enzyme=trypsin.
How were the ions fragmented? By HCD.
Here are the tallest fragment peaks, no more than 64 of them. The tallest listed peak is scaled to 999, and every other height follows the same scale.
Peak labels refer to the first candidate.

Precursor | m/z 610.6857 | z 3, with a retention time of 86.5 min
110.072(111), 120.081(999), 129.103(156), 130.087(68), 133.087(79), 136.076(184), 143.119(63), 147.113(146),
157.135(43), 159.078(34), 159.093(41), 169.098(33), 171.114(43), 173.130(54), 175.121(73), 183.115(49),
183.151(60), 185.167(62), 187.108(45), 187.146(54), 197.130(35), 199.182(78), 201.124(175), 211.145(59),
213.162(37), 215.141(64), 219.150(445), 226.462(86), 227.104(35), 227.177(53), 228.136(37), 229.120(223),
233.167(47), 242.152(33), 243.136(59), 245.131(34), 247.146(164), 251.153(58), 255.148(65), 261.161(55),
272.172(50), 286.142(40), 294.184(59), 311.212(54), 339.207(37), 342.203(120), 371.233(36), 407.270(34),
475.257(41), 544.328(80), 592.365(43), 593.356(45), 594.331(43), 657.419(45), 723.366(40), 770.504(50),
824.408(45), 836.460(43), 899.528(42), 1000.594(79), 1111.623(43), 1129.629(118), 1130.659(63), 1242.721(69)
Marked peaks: 147.113 is y1, 294.184 is y2, 407.270 is y3, 544.328 is y4, 657.419 is y5, 770.504 is y6, 899.528 is y7, 1000.594 is y8, 1129.629 is y9, 1242.721 is y10, 247.146 is b2, 475.257 is b4, 129.103 is y1-H2O, 130.087 is y1-NH3, 1111.623 is y9-H2O, 219.150 is a2, 185.167 is internal-VI-CO, 199.182 is internal-LL-CO, 201.124 is internal-ID-CO, 213.162 is internal-VI, 215.141 is internal-LE-CO, 227.177 is internal-LL, 229.120 is internal-ID, 233.167 is internal-LF-CO, 243.136 is internal-LE, 251.153 is internal-LH, 261.161 is internal-LF, 342.203 is internal-IDL, 110.072 is imm. H, 120.081 is imm. F
Interpretation: FVIDLLETELLHLFK, probability 99%
PTMs: none | Formula: C89H140N18O23 | Calculated mass: 1829.0339 Da | Precursor mass error: +0.8 ppm | Bond coverage: 12 of 14 | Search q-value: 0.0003 | Stretches of unproven order: F1-V2, I3-D4